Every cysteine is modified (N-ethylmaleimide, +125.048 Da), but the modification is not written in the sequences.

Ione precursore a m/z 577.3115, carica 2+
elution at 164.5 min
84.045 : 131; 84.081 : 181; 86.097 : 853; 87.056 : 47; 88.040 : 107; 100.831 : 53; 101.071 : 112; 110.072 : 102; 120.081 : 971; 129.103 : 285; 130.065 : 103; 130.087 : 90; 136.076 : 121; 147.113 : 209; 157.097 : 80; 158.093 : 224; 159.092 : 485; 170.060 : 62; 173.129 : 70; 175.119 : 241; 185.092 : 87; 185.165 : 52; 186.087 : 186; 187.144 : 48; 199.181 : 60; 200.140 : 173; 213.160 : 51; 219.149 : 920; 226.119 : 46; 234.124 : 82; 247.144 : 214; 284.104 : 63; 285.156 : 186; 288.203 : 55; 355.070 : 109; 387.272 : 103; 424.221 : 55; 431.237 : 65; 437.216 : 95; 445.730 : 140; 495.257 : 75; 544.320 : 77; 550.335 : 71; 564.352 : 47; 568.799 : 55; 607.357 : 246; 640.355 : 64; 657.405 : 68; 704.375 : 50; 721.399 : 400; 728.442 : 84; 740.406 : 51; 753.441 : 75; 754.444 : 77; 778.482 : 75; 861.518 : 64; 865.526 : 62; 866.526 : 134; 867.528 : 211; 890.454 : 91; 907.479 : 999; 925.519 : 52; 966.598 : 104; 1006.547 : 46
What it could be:
- FVWNGYVLR - 99%
Monoisotopic mass: 1152.6080 Da
Mass error: +0.4 ppm
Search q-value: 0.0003
Protein match: Phosphatidylinositol-3-phosphatase SAC1 (Sac1, Q9W0I6)
Order not shown by the fragments: none
Peak assignments: 907.479 (y7), 120.081 (F immonium), 219.149 (a2), 86.097 (L/I immonium), 159.092 (W immonium), 721.399 (y6), 607.357 (y5), 175.119 (y1), 158.093 (y1-NH3), 247.144 (b2), 445.730 (y7-NH3 2+), 136.076 (Y immonium), 387.272 (y3), 890.454 (y7-NH3), 550.335 (y4), 568.799 (p-NH3 2+), 288.203 (y2), 185.165 (int(VL-CO)), 213.160 (int(VL)), 704.375 (y6-NH3), 87.056 (N immonium), 1006.547 (y8)

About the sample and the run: Biological source: Drosophila melanogaster. Sample details: strain: S2R+; material: cells; genotype: control knockdown (lacZ dsRNA). For digestion, trypsin was used. MS instrument: Q Exactive Plus | fragmentation: HCD.